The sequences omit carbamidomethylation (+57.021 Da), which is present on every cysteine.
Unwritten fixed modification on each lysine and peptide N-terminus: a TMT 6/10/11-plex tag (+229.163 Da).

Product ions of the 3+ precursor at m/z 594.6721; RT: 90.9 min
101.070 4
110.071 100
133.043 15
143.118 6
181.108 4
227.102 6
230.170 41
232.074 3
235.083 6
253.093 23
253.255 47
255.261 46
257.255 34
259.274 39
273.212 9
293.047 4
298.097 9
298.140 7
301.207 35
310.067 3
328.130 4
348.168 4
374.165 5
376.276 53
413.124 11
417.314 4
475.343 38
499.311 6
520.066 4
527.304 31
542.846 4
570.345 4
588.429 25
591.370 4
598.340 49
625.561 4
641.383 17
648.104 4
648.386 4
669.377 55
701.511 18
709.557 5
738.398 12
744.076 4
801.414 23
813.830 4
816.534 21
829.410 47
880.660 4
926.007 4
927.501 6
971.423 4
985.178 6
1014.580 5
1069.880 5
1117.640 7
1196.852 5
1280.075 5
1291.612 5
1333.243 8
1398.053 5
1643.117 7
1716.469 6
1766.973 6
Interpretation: APEAACHDLLVK (confidence 99%)
Mods: only the fixed ones; Elemental formula: C73[13C]8H134N18[15N]2O22S; Calculated monoisotopic mass: 1780.9911 Da; Error: +1.9 ppm; Share of listed intensity explained: 65%; From protein: Death domain-containing protein (AM593_10463, A0A3R5Q5S8); Precursor neutral mass: 1780.994 Da
Assigned peaks:
101.070 4 ?
110.071 100 imm. H
133.043 15 imm. C(cam)
143.118 6 ?
181.108 4 ?
227.102 6 int PE
230.170 41 whole tag
232.074 3 int AC
235.083 6 ?
253.093 23 int HD
253.255 47 ?
255.261 46 ?
257.255 34 ?
259.274 39 ?
273.212 9 a1
293.047 4 ?
298.097 9 int CH
298.140 7 int PEA
301.207 35 b1
310.067 3 ?
328.130 4 ?
348.168 4 ?
374.165 5 ?
376.276 53 y1
413.124 11 int CHD
417.314 4 ?
475.343 38 y2
499.311 6 a3
520.066 4 ?
527.304 31 b3
542.846 4 ?
570.345 4 a4
588.429 25 y3
591.370 4 ?
598.340 49 b4
625.561 4 ?
641.383 17 a5
648.104 4 ?
648.386 4 ?
669.377 55 b5
701.511 18 y4
709.557 5 ?
738.398 12 ?
744.076 4 ?
801.414 23 a6
813.830 4 ?
816.534 21 y5
829.410 47 b6
880.660 4 ?
926.007 4 ?
927.501 6 ?
971.423 4 ?
985.178 6 ?
1014.580 5 ?
1069.880 5 ?
1117.640 7 ?
1196.852 5 ?
1280.075 5 ?
1291.612 5 ?
1333.243 8 ?
1398.053 5 ?
1643.117 7 ?
1716.469 6 ?
1766.973 6 ?

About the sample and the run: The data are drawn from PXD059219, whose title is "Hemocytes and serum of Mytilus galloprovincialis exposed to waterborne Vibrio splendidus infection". The sample analysed here came from Mytilus galloprovincialis. Proteolysis was carried out with trypsin. MS instrument: LTQ Orbitrap Elite.